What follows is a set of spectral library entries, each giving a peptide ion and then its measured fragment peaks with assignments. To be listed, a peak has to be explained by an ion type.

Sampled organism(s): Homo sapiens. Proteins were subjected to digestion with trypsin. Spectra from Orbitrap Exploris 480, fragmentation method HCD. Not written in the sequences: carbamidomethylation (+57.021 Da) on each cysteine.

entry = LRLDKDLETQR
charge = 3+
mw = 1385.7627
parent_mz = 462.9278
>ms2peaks
(533.27, 100) (y4)
(404.23, 95) (y3)
(646.35, 63) (y5)
(498.31, 60) (b4)
(371.22, 58) (b6²⁺)
(175.12, 52) (y1)
(741.43, 50) (b6)
(362.21, 42) (b6-H2O²⁺)
(253.16, 35) (b2-NH3)
(761.39, 28) (y6)
(515.26, 21) (y4-H2O)
(626.40, 19) (b5)
(286.15, 14) (y2-NH3)
(270.19, 14) (b2)
(456.93, 13) (precursor-H2O³⁺)
(303.18, 13) (y2)
(427.76, 12) (b7²⁺)
(158.09, 11) (y1-NH3)
(230.12, 11) (int. TQ)
(723.42, 8) (b6-H2O)
(628.34, 7) (y5-H2O)
Estimated probability: 0.99